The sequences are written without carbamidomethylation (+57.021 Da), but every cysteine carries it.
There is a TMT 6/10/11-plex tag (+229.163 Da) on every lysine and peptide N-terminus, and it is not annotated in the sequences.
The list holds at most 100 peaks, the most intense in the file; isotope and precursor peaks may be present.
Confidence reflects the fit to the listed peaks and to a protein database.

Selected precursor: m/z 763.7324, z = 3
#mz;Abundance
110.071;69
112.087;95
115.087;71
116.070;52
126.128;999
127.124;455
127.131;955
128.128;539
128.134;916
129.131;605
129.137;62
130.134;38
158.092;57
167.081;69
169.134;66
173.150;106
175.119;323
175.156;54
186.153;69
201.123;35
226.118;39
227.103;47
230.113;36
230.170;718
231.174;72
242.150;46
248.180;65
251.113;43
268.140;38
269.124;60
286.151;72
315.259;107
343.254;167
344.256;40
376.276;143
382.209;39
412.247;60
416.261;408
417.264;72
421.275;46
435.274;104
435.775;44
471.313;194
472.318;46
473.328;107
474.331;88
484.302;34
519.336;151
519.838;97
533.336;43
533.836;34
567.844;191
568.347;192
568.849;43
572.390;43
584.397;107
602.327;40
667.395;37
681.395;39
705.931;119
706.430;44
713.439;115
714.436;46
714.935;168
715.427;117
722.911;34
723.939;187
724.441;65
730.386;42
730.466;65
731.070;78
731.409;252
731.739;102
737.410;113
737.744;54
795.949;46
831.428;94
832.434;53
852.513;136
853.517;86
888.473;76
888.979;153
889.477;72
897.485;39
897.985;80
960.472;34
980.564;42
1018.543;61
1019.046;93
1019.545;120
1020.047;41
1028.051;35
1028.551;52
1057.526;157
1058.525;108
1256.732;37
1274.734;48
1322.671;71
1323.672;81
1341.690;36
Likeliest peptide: LQLERPVS[+79.9663]PETQADLQR [99%]
Mods: phosphorylation on S8 | Formula: C92[13C]4H163N27[15N]O34P | Calculated monoisotopic mass: 2288.1729 Da | Error: +1.1 ppm | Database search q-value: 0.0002 | Protein match: NHS-like protein 3 (NHSL3, Q9P206) | Position in protein: 922-938 | Organism: Homo sapiens | Order taken from the database: P6-V7, A13-D14, L15-Q16
Fragment annotation: [(112.087, "immonium R-NH3"), (126.128, "reporter"), (127.124, "reporter"), (127.131, "reporter"), (128.128, "reporter"), (128.134, "reporter"), (129.131, "reporter"), (129.137, "reporter"), (130.134, "reporter"), (158.092, "y1-NH3"), (175.119, "y1"), (230.170, "cleaved tag"), (231.174, "cleaved tag M+1"), (286.151, "y2-NH3"), (315.259, "a1"), (343.254, "b1"), (344.256, "b1 M+1"), (416.261, "y3"), (417.264, "y3 M+1"), (435.274, "b5^2+"), (435.775, "b5^2+ M+1"), (471.313, "b2"), (472.318, "b2 M+1"), (533.336, "b7^2+"), (533.836, "b7^2+ M+1"), (567.844, "b8-H3PO4^2+"), (568.347, "b8-H3PO4^2+ M+1"), (568.849, "b8-H3PO4^2+ M+2"), (584.397, "b3"), (602.327, "y5"), (713.439, "b4"), (714.436, "b4 M+1"), (730.386, "y6"), (731.070, "prec-H3PO4^3+"), (831.428, "y7"), (832.434, "y7 M+1"), (852.513, "b5-NH3"), (853.517, "b5-NH3 M+1"), (888.473, "b14-H3PO4^2+"), (888.979, "b14-H3PO4^2+ M+1"), (889.477, "b14-H3PO4^2+ M+2"), (960.472, "y8"), (1057.526, "y9"), (1058.525, "y9 M+1"), (1322.671, "y12-H3PO4"), (1323.672, "y12-H3PO4 M+1")]

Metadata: Biological source: Homo sapiens. Sample conditions: strain: HuCCT1; material: biliary tract cancer cells; extract: IMAC phosphopeptide enrichment. Digested with trypsin. Spectra from Q Exactive.